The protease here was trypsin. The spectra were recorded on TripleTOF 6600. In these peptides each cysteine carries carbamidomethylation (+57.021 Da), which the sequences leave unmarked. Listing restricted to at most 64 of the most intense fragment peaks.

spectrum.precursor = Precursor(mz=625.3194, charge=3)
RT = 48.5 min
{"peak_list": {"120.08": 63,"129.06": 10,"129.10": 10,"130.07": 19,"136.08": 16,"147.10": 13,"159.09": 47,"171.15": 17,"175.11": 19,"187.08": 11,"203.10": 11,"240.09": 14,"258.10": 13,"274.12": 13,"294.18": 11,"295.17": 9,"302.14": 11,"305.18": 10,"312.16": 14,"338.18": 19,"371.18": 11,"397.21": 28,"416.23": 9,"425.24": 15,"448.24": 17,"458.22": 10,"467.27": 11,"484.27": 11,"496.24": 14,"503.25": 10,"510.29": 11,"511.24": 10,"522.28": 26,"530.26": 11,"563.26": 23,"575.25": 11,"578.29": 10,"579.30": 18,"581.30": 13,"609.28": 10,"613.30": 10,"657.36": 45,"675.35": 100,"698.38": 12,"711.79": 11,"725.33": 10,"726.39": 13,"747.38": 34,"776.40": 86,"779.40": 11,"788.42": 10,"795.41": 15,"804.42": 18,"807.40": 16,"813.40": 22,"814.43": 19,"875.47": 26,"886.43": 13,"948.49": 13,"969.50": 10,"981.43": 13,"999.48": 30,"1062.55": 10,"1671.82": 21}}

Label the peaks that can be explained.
{"305.18": "y3 +SAK", "578.29": "y5 +CI", "675.35": "y6 +P", "338.18": "y6++", "776.40": "y7 +T", "875.47": "y8 +V", "425.24": "b4", "522.28": "b5 +P", "726.39": "b7 +GF", "999.48": "b9 +SW", "795.41": "b8-H2O", "312.16": "internal-PDV", "371.18": "internal-PCI", "613.30": "internal-PDVPGF", "120.08": "imm(F)", "159.09": "imm(W)"}

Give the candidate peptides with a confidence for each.
IPDVPGFSWVTPCISAK
Confidence: firm, 99%
Alternatives: nothing close

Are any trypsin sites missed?
Missed sites: 0.

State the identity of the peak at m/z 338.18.
m/z 338.18: y6++, the last 6 residues (PCISAK), charge 2+.

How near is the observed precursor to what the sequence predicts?
Calculated m/z 625.3221 implies an error of -4.3 ppm.

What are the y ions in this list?
y3, y5, y6, y7 and y8.